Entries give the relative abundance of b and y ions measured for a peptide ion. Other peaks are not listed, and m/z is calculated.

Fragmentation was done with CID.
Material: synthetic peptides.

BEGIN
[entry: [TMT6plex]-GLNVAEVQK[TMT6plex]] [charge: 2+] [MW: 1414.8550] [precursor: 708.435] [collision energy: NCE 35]
m/z	Intensität	Zuordnung
287.192	0.16	b_1
376.276	0.58	y_1
400.276	0.24	b_2
504.334	0.61	y_2
514.319	0.55	b_3
603.403	0.88	y_3
613.387	0.71	b_4
684.424	0.34	b_5
732.445	0.34	y_4
803.482	0.92	y_5
813.467	1.00	b_6
902.551	0.26	y_6
912.535	0.34	b_7
1016.594	0.44	y_7
1040.594	0.37	b_8
1129.678	0.08	y_8
END

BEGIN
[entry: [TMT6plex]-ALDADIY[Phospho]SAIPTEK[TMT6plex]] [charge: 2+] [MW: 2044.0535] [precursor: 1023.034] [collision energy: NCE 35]
m/z	Intensität	Zuordnung
301.207	0.02	b_1
376.276	0.09	y_1
414.291	0.02	b_2
487.790	0.02	y_7(2+)
505.318	0.02	y_2
529.318	0.15	b_3
600.355	0.04	b_4
606.366	0.02	y_3
703.419	0.46	y_4
715.382	0.13	b_5
816.503	0.09	y_5
828.466	0.08	b_6
872.934	0.02	y_13(2+)
887.540	0.04	y_6
974.572	1.00	y_7
1071.496	0.03	b_7
1158.528	0.01	b_8
1217.602	0.05	y_8
1229.565	0.08	b_9
1330.686	0.06	y_9
1342.649	0.25	b_10
1439.702	0.01	b_11
1445.713	0.04	y_10
1516.750	0.06	y_11
1631.777	0.01	y_12
1669.792	0.05	b_13
1744.861	0.02	y_13
END

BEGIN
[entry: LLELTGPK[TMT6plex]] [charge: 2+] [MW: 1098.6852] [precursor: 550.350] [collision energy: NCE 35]
m/z	Intensität	Zuordnung
227.175	0.12	b_2
372.744	0.01	y_5(2+)
376.276	0.08	y_1
437.266	0.26	y_6(2+)
469.302	0.02	b_4
473.328	0.05	y_2
493.808	1.00	y_7(2+)
530.350	0.03	y_3
627.371	0.02	b_6
724.424	0.02	b_7
873.524	0.22	y_6
986.608	0.08	y_7
END

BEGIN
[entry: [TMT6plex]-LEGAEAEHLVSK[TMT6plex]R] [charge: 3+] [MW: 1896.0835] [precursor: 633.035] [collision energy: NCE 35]
m/z	Intensität	Zuordnung
343.254	0.07	b_1
359.742	0.02	y_4(2+)
416.284	0.03	y_5(2+)
472.297	0.17	b_2
484.814	1.00	y_6(2+)
529.318	0.03	b_3
532.377	0.02	y_2
533.772	0.49	b_8(2+)
549.335	0.05	y_7(2+)
584.854	0.34	y_8(2+)
590.314	0.23	b_9(2+)
600.355	0.13	b_4
619.409	0.15	y_3
639.848	0.03	b_10(2+)
649.375	0.03	y_9(2+)
684.893	0.02	y_10(2+)
713.404	0.22	y_11(2+)
718.477	0.15	y_4
729.398	0.24	b_5
777.925	0.36	y_12(2+)
800.435	0.10	b_6
831.561	0.08	y_5
861.993	0.30	b_12(2+)
929.478	0.46	b_7
968.620	0.04	y_6
1066.537	0.02	b_8
1168.700	0.01	y_8
1179.621	0.01	b_9
1278.689	0.01	b_10
END

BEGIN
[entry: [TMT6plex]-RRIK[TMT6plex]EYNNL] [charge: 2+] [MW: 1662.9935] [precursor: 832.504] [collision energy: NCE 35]
m/z	Intensität	Zuordnung
386.271	0.03	b_1
506.861	0.10	b_4(2+)
542.372	0.02	b_2
571.382	0.24	b_5(2+)
639.872	0.03	y_8(2+)
652.294	0.01	y_5
652.914	0.04	b_6(2+)
655.456	0.01	b_3
709.935	0.29	b_7(2+)
766.957	1.00	b_8(2+)
1009.552	0.04	y_6
1012.714	0.01	b_4
1122.636	0.05	y_7
1278.737	0.04	y_8
END